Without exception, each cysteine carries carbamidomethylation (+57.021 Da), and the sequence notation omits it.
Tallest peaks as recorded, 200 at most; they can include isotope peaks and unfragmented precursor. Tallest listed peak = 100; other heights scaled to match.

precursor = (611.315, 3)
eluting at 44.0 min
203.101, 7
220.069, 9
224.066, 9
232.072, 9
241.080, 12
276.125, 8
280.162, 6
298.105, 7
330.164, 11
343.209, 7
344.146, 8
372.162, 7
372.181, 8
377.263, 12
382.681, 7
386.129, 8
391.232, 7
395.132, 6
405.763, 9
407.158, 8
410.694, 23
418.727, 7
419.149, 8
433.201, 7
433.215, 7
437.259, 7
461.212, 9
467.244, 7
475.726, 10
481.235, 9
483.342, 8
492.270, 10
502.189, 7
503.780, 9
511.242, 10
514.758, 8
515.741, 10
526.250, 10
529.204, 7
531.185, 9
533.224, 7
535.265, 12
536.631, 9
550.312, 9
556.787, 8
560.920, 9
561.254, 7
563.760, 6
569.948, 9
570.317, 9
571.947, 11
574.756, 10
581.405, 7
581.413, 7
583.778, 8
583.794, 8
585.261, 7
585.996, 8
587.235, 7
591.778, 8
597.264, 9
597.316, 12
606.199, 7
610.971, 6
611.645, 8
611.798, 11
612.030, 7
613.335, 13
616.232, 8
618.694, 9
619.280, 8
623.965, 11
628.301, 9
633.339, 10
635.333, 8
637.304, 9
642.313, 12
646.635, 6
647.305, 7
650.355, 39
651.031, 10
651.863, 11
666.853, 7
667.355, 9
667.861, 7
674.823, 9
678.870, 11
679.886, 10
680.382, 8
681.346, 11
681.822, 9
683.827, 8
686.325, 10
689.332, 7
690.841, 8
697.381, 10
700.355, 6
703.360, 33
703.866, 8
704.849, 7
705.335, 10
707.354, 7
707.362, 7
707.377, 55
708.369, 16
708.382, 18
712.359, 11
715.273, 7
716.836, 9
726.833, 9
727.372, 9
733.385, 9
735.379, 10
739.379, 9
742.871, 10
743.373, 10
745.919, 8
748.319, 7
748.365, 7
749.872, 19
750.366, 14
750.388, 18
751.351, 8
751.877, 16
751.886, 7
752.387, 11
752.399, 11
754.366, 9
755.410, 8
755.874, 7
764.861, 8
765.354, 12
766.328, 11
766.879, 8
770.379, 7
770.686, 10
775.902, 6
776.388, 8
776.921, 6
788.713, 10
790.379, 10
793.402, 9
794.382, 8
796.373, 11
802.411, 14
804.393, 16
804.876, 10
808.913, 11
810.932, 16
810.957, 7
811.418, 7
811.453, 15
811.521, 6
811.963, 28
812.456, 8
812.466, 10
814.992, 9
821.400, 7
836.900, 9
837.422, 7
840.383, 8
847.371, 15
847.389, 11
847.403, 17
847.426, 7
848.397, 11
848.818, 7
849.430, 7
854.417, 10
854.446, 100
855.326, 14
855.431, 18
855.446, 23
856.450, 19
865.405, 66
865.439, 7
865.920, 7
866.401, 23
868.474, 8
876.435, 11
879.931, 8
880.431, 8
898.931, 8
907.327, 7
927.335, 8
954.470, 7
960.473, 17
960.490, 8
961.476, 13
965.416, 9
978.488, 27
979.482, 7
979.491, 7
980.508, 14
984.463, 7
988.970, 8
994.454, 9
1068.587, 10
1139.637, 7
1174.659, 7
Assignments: 391.232 [y3 +MIK], 650.355 [y6 +TTG], 707.377 [y7 +G], 854.446 [y8 +F], 1068.587 [y10 +TI], 570.317 [y11^2 +A], 703.360 [y13^2 +HE], 751.877 [y14^2 +P], 802.411 [y15^2 +T], 330.164 [b3 +VET], 382.681 [b7^2], 865.405 [b8 +T], 433.201 [b8^2], 978.488 [b9 +I], 642.313 [b12^2 +FGT], 837.422 [y8-NH3], 418.727 [y8-H2O^2], 742.871 [y14-H2O^2], 743.373 [y14-NH3^2], 793.402 [y15-H2O^2], 847.389 [b8-H2O], 960.473 [b9-H2O], 683.827 [b13-H2O^2], 703.866 [y13^2+i], 708.382 [y7+i], 848.397 [b8-H2O+i], 855.446 [y8+i], 856.450 [y8+2i], 866.401 [b8+i], 961.476 [b9-H2O+i], 979.491 [b9+i]
Putative IDs: {"VETPHEATIFGTTGMIK": "99%"}
Molecular formula: C81H130N20O26S; Calculated monoisotopic mass: 1830.9186 Da; Intensity explained: 28%; Cleavages seen: 11 of 16; Organism: Candidatus Lokiarchaeum

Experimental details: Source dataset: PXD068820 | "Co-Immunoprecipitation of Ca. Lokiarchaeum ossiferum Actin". Species: Candidatus Lokiarchaeum ossiferum. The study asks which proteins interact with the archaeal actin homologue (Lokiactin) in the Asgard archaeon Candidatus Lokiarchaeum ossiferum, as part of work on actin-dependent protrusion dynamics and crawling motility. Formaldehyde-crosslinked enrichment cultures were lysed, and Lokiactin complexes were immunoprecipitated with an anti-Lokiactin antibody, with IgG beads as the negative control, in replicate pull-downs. Experimental condition: material: formaldehyde-crosslinked cell lysate; treatment: IgG beads (control); extract: immunoprecipitation, on-bead digest. Digestion of the proteins employed trypsin. Instrument: timsTOF HT.